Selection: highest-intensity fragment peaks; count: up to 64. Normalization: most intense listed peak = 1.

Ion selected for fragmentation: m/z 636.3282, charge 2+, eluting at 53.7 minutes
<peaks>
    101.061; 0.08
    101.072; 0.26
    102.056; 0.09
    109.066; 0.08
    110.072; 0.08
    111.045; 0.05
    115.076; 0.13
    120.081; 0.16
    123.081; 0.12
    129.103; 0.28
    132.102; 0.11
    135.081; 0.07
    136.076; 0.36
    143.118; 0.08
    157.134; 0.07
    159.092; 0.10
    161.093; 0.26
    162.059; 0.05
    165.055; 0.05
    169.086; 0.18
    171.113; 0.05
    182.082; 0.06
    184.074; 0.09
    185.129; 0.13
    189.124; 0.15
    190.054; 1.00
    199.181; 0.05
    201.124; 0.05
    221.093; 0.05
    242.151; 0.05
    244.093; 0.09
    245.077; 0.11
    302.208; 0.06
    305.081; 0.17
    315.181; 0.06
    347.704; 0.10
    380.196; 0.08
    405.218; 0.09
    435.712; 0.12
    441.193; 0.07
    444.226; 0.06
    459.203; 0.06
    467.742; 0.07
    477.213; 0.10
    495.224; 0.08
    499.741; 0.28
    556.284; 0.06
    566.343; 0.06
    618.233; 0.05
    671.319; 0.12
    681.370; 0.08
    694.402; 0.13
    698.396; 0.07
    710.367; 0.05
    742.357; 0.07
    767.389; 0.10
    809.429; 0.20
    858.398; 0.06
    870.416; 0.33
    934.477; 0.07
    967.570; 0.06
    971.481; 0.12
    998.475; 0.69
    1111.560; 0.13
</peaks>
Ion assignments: imm. Q (101.072), y2 (161.093), a1 (162.059), b1 (190.054), b2 (305.081), b7++ (435.712), b8++ (499.741), b9++ (556.284), int PLRAQ (566.343), b5 (671.319), int PLRAQQ (694.402), b6 (742.357), b7 (870.416), b8-CH4SO (934.477), y9 (967.570), b8 (998.475), b9 (1111.560)
Top hit: [+42.0106]-M[+15.9949]DPLRAQQLAA (confidence 99%)
Molecular formula: C53H90N16O18S | Intensity explained: 46% | Protein's organism: Mus musculus | Precursor neutral mass: 1270.642 Da

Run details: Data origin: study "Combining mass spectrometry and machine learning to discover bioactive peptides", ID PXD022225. Derived from Mus musculus. Peptidome map of seven metabolically active mouse tissues (liver, muscle, ileum, brain, pancreas, epididymal and subcutaneous fat) from four diabetes-research mouse groups: leptin receptor-deficient db/db versus db/+ on C57BL/KS, and C57BL/6J on low-fat versus high-fat diet, with 12 animals per group. The data were used to train a machine learning model that ranks candidate bioactive peptides, some of which were then tested for function. Sample details: material: brain; strain: C57BL/KS; genotype: Lepr db/+; health: lean control; time: age 15 weeks. Enzyme: none (no digestion step). The peptide ions were fragmented by HCD.